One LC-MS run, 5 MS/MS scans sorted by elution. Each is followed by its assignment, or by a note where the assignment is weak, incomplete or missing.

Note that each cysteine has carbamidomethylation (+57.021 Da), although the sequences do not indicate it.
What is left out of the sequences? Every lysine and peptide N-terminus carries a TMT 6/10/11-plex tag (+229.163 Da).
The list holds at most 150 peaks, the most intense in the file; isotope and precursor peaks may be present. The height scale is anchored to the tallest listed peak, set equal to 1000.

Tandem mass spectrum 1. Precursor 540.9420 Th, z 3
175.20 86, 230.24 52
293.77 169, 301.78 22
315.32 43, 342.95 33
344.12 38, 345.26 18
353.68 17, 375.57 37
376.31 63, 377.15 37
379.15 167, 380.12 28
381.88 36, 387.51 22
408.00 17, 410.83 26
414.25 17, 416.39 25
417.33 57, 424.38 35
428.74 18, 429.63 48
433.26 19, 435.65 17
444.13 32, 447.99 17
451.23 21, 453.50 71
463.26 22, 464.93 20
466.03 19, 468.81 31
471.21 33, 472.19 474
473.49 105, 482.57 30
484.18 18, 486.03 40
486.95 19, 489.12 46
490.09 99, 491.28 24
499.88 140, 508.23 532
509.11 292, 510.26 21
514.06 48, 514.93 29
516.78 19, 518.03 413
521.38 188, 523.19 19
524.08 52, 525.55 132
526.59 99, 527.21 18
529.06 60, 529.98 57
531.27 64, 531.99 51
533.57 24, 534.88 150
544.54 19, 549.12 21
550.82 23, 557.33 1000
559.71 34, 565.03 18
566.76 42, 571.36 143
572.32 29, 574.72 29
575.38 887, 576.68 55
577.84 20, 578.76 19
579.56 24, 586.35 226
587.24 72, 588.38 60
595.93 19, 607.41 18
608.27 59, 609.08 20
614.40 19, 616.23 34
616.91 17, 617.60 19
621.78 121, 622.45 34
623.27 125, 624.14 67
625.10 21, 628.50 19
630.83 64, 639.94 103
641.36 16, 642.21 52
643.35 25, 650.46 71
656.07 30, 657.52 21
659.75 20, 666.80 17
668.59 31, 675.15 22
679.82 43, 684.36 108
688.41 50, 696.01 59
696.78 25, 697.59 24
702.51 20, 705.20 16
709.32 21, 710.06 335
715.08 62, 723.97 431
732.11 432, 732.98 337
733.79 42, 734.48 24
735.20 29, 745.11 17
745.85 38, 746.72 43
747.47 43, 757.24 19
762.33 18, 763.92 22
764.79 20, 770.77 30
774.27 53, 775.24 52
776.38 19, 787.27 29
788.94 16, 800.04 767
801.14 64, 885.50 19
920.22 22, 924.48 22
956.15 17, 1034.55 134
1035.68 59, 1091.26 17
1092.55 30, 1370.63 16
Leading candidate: IEVLYEDEGFR and a sodium ion in place of a proton (+21.982 Da), position not fixed by the fragments
Estimated probability: 0.90
Measured neutral mass: 1619.804 Da
Peak labels: 175.20 is y1 +R, 379.15 is y3 +GF, 508.23 is y4 +E, 774.27 is y6 +ED[Cation:Na], 525.55 is y8++ +LY, 575.38 is y9++ +V, 639.94 is y10++ +E, 472.19 is b2 +IE, 571.36 is b3 +V, 684.36 is b4 +L, 557.33 is b7++ +YED[Cation:Na], 621.78 is b8++ +E, 723.97 is b10++ +GF, 490.09 is y4-H2O, 534.88 is parent-H2O+++, 380.12 is y3 isotope, 491.28 is y4-H2O isotope, 572.32 is b3 isotope

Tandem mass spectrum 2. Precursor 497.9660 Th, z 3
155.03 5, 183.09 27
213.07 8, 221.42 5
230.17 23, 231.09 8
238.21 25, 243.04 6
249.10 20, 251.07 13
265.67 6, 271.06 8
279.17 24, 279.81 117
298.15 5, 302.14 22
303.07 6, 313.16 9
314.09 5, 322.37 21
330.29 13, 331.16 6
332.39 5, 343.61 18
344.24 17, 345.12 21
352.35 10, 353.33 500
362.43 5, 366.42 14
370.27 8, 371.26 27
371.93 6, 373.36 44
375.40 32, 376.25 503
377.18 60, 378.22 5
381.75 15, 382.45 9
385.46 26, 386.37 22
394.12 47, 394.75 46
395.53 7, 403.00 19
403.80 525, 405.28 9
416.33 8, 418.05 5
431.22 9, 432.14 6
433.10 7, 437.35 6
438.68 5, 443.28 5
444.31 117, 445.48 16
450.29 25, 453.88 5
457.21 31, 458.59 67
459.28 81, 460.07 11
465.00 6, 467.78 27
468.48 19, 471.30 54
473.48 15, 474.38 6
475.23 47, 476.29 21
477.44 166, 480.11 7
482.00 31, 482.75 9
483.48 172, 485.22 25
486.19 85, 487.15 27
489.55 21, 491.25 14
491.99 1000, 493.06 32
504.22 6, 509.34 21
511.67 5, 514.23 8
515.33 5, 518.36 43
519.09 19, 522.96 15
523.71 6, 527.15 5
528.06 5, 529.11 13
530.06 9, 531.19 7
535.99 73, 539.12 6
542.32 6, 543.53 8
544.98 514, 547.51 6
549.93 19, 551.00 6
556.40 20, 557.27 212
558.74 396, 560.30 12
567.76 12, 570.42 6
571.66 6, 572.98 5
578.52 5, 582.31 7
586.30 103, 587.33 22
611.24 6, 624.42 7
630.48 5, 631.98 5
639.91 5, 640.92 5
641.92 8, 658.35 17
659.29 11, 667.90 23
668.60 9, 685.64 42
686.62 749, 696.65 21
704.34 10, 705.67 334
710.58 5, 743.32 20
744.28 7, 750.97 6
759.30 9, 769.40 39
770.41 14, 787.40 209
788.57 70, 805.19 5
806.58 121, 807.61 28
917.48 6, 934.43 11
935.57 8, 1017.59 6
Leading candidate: DVLETFT[Dehydrated]VK
Estimated probability: 0.90
Monoisotopic mass: 1490.8750 Da
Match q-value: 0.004
Measured neutral mass: 1490.876 Da
Order not fixed by the main ion series: none
Peak labels: 376.25 is y1 +K, 238.21 is y2++ +V, 279.81 is y3++ +T[Dehydrated], 705.67 is y4 +F, 353.33 is y4++, 806.58 is y5 +T, 403.80 is y5++, 345.12 is b1 +D, 444.31 is b2 +V, 557.27 is b3 +L, 686.62 is b4 +E, 787.40 is b5 +T, 509.34 is b7++ +FT[Dehydrated], 558.74 is b8++ +V, 491.99 is parent-H2O+++, 377.18 is y1 isotope, 445.48 is b2 isotope, 807.61 is y5 isotope

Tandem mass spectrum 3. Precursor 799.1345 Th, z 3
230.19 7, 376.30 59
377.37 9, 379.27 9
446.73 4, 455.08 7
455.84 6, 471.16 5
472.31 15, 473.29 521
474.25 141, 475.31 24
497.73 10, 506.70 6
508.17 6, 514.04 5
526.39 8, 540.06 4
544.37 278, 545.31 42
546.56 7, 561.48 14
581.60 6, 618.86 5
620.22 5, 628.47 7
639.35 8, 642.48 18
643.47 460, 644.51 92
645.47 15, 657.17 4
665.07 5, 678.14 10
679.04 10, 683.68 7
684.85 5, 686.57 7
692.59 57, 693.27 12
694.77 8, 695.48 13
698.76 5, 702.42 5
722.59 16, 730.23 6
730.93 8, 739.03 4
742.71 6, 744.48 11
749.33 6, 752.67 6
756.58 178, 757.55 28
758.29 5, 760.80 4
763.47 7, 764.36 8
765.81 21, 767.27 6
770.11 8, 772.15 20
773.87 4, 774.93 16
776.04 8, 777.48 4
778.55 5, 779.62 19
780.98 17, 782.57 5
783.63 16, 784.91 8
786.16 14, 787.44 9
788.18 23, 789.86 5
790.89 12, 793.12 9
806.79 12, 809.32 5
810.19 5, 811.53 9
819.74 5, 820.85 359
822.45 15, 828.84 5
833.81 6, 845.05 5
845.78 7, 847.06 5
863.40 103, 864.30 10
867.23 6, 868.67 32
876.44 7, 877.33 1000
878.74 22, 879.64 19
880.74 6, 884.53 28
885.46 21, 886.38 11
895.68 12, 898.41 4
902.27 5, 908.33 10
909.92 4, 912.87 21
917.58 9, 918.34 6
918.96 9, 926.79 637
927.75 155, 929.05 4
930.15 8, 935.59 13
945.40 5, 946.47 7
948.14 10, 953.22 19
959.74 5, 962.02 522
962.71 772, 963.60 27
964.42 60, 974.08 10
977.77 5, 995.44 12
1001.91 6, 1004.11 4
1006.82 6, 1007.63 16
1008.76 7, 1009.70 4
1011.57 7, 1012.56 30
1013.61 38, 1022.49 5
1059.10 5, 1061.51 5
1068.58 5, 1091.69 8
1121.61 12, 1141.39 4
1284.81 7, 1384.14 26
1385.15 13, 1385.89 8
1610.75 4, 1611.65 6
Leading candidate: QLHSNVVNYVQQIVAPK
Estimated probability: 0.99
Monoisotopic mass: 2394.3789 Da
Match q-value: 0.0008
Measured neutral mass: 2394.382 Da
Order not fixed by the main ion series: Q1-V10
Peak labels: 376.30 is y1 +K, 473.29 is y2 +P, 544.37 is y3 +A, 643.47 is y4 +V, 884.53 is y6 +QI, 1012.56 is y7 +Q, 692.59 is b10++, 820.85 is b12++ +QQ, 877.33 is b13++ +I, 926.79 is b14++ +V, 962.02 is b15++ +A, 756.58 is y5 or b11++, 377.37 is y1 isotope, 474.25 is y2 isotope, 545.31 is y3 isotope, 644.51 is y4 isotope

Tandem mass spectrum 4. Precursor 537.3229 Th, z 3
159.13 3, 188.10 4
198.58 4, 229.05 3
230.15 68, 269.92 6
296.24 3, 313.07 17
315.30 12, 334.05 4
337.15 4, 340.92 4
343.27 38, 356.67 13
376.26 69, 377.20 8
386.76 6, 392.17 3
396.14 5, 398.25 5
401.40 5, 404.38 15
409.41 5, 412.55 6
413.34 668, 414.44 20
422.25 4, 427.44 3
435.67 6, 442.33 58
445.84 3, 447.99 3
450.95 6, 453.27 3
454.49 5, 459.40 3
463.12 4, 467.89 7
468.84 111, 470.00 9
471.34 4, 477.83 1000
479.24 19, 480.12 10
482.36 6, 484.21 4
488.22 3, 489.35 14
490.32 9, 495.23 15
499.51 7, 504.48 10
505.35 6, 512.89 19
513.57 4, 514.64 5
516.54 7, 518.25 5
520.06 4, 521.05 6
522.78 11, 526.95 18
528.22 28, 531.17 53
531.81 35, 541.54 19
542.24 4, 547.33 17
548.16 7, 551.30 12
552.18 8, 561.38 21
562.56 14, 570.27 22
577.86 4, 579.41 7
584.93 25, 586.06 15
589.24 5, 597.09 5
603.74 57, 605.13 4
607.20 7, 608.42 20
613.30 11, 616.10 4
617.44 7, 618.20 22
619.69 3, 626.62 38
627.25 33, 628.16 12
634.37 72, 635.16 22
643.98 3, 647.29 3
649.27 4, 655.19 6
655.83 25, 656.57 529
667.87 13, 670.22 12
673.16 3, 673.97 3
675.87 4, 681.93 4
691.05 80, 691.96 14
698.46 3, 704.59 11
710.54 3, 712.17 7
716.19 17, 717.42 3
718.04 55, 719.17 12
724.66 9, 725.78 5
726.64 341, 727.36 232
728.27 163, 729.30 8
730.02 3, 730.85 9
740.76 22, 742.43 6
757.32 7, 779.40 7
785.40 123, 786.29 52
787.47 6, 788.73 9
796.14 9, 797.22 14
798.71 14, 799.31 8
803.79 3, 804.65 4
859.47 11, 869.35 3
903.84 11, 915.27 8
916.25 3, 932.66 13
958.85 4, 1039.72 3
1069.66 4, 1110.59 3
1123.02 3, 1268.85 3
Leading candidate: not identified
Measured neutral mass: 1608.947 Da

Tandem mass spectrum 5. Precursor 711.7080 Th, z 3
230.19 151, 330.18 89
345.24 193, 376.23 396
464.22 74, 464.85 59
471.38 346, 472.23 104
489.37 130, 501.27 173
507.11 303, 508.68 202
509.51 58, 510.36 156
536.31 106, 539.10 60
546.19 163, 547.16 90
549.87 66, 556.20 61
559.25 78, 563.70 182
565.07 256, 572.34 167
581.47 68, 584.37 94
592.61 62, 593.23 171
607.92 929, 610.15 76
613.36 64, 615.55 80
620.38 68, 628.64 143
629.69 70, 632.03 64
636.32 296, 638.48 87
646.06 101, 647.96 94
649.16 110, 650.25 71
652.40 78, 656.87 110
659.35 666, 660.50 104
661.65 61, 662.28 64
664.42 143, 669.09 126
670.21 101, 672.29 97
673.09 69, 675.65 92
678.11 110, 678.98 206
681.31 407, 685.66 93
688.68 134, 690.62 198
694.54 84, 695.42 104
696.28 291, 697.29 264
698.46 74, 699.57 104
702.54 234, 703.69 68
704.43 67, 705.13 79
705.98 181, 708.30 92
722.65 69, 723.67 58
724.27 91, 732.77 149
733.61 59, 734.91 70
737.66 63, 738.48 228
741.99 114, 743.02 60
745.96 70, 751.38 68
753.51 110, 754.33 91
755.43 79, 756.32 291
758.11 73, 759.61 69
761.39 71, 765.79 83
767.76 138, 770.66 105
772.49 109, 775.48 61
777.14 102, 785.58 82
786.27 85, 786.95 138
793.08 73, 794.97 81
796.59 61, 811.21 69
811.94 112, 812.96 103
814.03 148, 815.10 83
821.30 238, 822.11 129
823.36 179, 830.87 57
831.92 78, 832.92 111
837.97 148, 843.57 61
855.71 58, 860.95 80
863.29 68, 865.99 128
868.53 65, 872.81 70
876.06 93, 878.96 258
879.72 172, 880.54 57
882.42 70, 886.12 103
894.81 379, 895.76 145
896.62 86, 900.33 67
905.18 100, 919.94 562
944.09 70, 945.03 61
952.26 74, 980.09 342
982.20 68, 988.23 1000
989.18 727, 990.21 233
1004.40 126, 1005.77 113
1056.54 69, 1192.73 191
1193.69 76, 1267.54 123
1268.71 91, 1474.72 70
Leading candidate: DFTDIQQDFLPWK with a sodium ion in place of a proton (+21.982 Da); the site is not settled
Estimated probability: 0.90
Measured neutral mass: 2132.102 Da
Peak labels: 376.23 is y1 +K, 659.35 is y3 +PW, 772.49 is y4 +L, 1056.54 is y6 +D[Cation:Na]F, 656.87 is y8++ +QQ, 894.81 is y12++, 345.24 is b1 +D, 593.23 is b3 +FT, 708.30 is b4 +D, 607.92 is b8++, 681.31 is b9++ +F, 1474.72 is b10 +L, 786.27 is b11++ +P, 464.22 is a2, 821.30 is b5 or y11++, 705.98 is parent-H2O+++, 660.50 is y3 isotope

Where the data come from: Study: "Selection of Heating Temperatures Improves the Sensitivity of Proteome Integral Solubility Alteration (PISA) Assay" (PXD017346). The sample comes from Homo sapiens. The sample: material: cell line lysate. The sample was digested using trypsin. Instrument: Orbitrap Fusion, CID. Expect fragment mass errors of up to 0.5 m/z.